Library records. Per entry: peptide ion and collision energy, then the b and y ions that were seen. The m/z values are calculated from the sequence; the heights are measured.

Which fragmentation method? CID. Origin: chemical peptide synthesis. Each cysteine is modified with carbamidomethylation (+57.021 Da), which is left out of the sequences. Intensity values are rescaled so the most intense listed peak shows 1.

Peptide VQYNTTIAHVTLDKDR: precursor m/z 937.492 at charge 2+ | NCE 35
290.146/0.022 (y2)
391.198/0.029 (b3)
418.241/0.373 (y3)
492.267/0.014 (y8++)
505.241/0.021 (b4)
527.786/0.006 (y9++)
533.268/0.100 (y4)
564.296/0.004 (b10++)
584.328/0.012 (y10++)
606.288/0.032 (b5)
646.352/0.100 (y5)
671.362/0.059 (b12++)
685.375/0.082 (y12++)
707.336/0.020 (b6)
728.875/0.006 (b13++)
742.397/0.171 (y13++)
747.400/0.553 (y6)
820.420/0.050 (b7)
823.928/0.854 (y14++)
846.468/0.319 (y7)
850.436/0.018 (b15++)
887.958/0.178 (y15++)
891.457/0.059 (b8)
983.527/0.695 (y8)
1028.516/0.226 (b9)
1054.564/1.000 (y9)
1127.584/0.305 (b10)
1167.648/0.332 (y10)
1228.632/0.082 (b11)
1268.696/0.295 (y11)
1341.716/0.072 (b12)
1369.743/0.110 (y12)
1456.743/0.434 (b13)
1483.786/0.068 (y13)
1584.838/0.034 (b14)
1646.850/0.110 (y14)
1699.865/0.172 (b15)
1774.908/0.001 (y15)

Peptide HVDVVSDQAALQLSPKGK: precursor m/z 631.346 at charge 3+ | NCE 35
204.134/0.031 (y2)
215.145/0.011 (y4++)
226.119/0.072 (b4++)
237.135/0.122 (b2)
258.661/0.008 (y5++)
275.653/0.016 (b5++)
315.203/0.010 (y6++)
319.169/0.007 (b6++)
332.229/0.029 (y3)
352.162/0.037 (b3)
376.682/0.032 (b7++)
379.232/0.021 (y7++)
429.282/0.271 (y4)
435.774/0.076 (y8++)
440.712/0.107 (b8++)
451.230/0.094 (b4)
471.293/0.042 (y9++)
476.230/0.435 (b9++)
506.811/0.038 (y10++)
511.749/0.218 (b10++)
516.314/0.330 (y5)
550.298/0.258 (b5)
568.291/0.101 (b11++)
570.840/0.079 (y11++)
637.330/0.049 (b6)
671.870/0.037 (y13++)
688.862/0.110 (b13++)
721.404/0.129 (y14++)
732.378/0.033 (b14++)
752.357/0.112 (b7)
757.457/0.252 (y7)
770.938/0.056 (y15++)
780.904/0.023 (b15++)
828.452/1.000 (y16++)
844.952/0.008 (b16++)
870.541/0.199 (y8)
873.463/0.051 (b17++)
877.986/0.298 (y17++)
880.416/0.098 (b8)
941.578/0.110 (y9)
951.453/0.088 (b9)
1012.615/0.049 (y10)
1022.490/0.255 (b10)
1135.574/0.046 (b11)
1140.674/0.019 (y11)
1255.700/0.005 (y12)
1263.633/0.031 (b12)
1342.733/0.006 (y13)
1376.717/0.004 (b13)
1463.749/0.012 (b14)

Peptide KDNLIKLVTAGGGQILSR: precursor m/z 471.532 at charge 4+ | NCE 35
175.119/0.030 (y1)
188.121/0.017 (y3++)
236.132/0.004 (b4++)
238.150/0.001 (b6+++)
244.129/0.009 (b2)
244.663/0.075 (y4++)
262.151/0.144 (y2)
292.674/0.015 (b5++)
308.692/0.023 (y5++)
308.867/0.023 (b8+++)
337.203/0.016 (y6++)
342.550/0.009 (b9+++)
358.172/0.021 (b3)
365.714/0.009 (y7++)
366.229/0.013 (b10+++)
375.235/0.491 (y3)
385.236/0.050 (b11+++)
394.225/0.020 (y8++)
404.243/0.060 (b12+++)
413.263/0.016 (b7++)
423.250/0.098 (b13+++)
429.743/0.015 (y9++)
433.930/0.010 (y13+++)
462.797/0.233 (b8++)
471.256/0.001 (b4)
480.267/0.005 (y10++)
488.319/0.303 (y4)
503.631/0.312 (b15+++)
509.319/0.008 (y15+++)
513.321/0.044 (b9++)
529.801/0.007 (y11++)
541.326/0.209 (b16+++)
547.333/0.007 (y16+++)
548.840/0.066 (b10++)
570.337/0.069 (b17+++)
577.351/0.091 (b11++)
584.340/0.074 (b5)
585.676/0.045 (y17+++)
586.343/0.036 (y12++)
605.861/0.066 (b12++)
616.378/0.031 (y5)
634.372/0.135 (b13++)
650.391/0.017 (y13++)
673.399/0.011 (y6)
698.401/1.000 (b14++)
706.933/0.003 (y14++)
712.435/0.004 (b6)
730.421/0.005 (y7)
754.943/0.174 (b15++)
763.475/0.002 (y15++)
787.442/0.002 (y8)
811.485/0.006 (b16++)
820.496/0.001 (y16++)
825.519/0.001 (b7)
855.001/0.001 (b17++)
858.479/0.001 (y9)
924.588/0.001 (b8)
1025.635/0.001 (b9)
1153.694/0.001 (b11)
1267.737/0.001 (b13)

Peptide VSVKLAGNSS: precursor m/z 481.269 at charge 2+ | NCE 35
187.108/0.236 (b2)
193.082/0.180 (y2)
264.181/0.004 (b5++)
286.176/0.028 (b3)
307.125/0.082 (y3)
328.211/0.044 (b7++)
338.685/0.002 (y7++)
364.146/0.315 (y4)
385.232/0.095 (b8++)
388.219/0.113 (y8++)
414.271/0.275 (b4)
428.748/1.000 (b9++)
431.735/0.020 (y9++)
435.183/0.166 (y5)
527.355/0.163 (b5)
548.267/0.133 (y6)
598.392/0.989 (b6)
655.414/0.183 (b7)
676.362/0.321 (y7)
769.457/0.393 (b8)
775.431/0.499 (y8)
856.489/0.174 (b9)
862.463/0.147 (y9)